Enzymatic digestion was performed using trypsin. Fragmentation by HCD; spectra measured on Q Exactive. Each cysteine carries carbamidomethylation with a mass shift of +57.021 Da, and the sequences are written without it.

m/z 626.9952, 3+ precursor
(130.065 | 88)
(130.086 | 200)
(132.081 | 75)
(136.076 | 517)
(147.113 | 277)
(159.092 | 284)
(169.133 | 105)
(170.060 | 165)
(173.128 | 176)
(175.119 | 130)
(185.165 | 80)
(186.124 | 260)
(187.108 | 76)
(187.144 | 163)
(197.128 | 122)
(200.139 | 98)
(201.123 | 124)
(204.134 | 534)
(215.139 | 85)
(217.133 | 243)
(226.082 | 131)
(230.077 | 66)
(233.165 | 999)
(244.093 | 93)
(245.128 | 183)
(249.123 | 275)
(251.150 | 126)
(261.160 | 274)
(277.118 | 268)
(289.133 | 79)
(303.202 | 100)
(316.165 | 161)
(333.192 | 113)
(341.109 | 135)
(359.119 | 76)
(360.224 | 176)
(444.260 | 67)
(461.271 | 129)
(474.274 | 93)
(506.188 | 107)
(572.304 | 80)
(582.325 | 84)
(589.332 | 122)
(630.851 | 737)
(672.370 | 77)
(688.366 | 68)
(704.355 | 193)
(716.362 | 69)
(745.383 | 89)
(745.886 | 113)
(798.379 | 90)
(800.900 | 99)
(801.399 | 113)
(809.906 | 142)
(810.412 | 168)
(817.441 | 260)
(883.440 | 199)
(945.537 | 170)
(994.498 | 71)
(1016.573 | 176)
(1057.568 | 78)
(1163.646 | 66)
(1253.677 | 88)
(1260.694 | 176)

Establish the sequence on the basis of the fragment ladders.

Given a precursor m/z of 626.9952 and a charge of 3+, the neutral mass equals 1877.964 Da.

The y ions, taken from the C-terminus, build up from water plus a proton (19.018):
y1 147.113: +128.095 = K
y2 204.134: +57.021 = G
y3 303.202: +99.068 = V
y4 360.224: +57.022 = G
y5 461.271: +101.047 = T
y6 589.332: +128.061 = Q
y7 704.355: +115.023 = D
y8 817.441: +113.086 = L/I
y9 945.537: +128.096 = K
y10 1016.573: +71.036 = A
y11 1163.646: +147.073 = F
y12 1260.694: +97.048 = P
From the end of the y ladder to the whole peptide (MH+): 618.28 = residues left unassigned

These steps get as far as (618.28 Da)PFAKLDQTGVGK, leaving the gaps open. L stands for leucine or isoleucine, which have the same mass.

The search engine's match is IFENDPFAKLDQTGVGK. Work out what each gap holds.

IFEND accounts for the 618.28 gap (calc. 618.265).
The whole peptide comes to 1877.952 Da, against 1877.964 measured.

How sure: almost certain
Annotation: 130.086 (y1-NH3), 147.113 (y1), 186.124 (y2-H2O), 187.108 (y2-NH3), 200.139 (int. AK), 204.134 (y2), 217.133 (int. PF-CO), 226.082 (int. EN-H2O), 230.077 (int. ND), 233.165 (a2), 244.093 (int. EN), 245.128 (int. PF), 249.123 (int. FE-CO), 261.160 (b2), 277.118 (int. FE), 303.202 (y3), 316.165 (int. PFA), 341.109 (int. END-H2O), 359.119 (int. END), 360.224 (y4), 444.260 (int. PFAK), 461.271 (y5), 506.188 (int. FEND), 572.304 (y6-NH3), 582.325 (y11^2+), 589.332 (y6), 630.851 (y12^2+), 672.370 (int. PFAKLD), 688.366 (y13^2+), 704.355 (y7), 745.383 (y14^2+), 745.886 (y14^2+ M+1), 800.900 (y15-H2O^2+), 801.399 (y15-NH3^2+), 809.906 (y15^2+), 810.412 (y15^2+ M+1), 817.441 (y8), 883.440 (y16^2+), 945.537 (y9), 1016.573 (y10), 1163.646 (y11), 1260.694 (y12)